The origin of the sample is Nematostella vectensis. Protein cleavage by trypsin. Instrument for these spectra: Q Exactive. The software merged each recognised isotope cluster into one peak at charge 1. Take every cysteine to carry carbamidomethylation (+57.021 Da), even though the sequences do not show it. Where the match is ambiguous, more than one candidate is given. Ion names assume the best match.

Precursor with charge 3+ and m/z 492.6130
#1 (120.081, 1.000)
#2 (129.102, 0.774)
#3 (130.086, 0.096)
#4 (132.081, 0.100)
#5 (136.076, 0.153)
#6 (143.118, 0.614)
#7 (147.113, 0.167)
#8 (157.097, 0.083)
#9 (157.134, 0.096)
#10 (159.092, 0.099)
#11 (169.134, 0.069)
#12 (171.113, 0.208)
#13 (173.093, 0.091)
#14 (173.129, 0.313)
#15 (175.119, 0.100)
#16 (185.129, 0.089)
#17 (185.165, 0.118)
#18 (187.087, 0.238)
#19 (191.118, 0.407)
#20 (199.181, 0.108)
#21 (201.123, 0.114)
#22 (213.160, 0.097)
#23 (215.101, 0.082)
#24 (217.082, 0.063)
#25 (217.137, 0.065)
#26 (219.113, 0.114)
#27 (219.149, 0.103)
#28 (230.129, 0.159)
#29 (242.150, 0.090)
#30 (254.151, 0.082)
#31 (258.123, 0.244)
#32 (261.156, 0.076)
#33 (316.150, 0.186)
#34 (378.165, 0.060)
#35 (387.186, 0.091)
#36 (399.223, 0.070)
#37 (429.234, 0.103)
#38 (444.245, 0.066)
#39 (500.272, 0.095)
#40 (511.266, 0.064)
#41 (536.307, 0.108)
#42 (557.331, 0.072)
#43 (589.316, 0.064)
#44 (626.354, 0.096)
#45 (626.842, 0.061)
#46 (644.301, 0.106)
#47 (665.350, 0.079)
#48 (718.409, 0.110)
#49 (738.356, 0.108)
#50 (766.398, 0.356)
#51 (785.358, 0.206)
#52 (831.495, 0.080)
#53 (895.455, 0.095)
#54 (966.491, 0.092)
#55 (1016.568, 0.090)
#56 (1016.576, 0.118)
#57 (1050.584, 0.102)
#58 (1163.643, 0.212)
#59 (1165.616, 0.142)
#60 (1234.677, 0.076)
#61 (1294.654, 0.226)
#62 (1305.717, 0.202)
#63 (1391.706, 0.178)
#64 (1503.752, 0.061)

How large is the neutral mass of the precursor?
The value is 1474.817 Da, the product of (m/z − 1.00728) and 3.

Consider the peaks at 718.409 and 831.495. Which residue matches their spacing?
Spacing 113.086 -> leucine or isoleucine (L/I), residue mass 113.084.

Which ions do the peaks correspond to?
147.11 → y1 +K
261.16 → y2 +N
718.41 → y6
831.50 → y7 +L
1016.58 → y9 +GQ
1163.64 → y10 +F
1234.68 → y11 +A
1305.72 → y12 +A
171.11 → b2 +GI
242.15 → b3 +A
129.10 → y1-H2O
130.09 → y1-NH3
500.27 → y9-NH3^2
143.12 → a2
120.08 → immonium F

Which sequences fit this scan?
GIAAFGQLTDKLNK
ID confidence: confident, 99%
Alternatives: nothing close

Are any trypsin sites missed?
1; cleavage was missed after K11.

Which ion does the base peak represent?
What appears at m/z 120.081 is immonium F, namely the immonium ion of phenylalanine.

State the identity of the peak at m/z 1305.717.
mz=1305.717; ion=y12; description=the last 12 residues (AAFGQLTDKLNK), charge 1+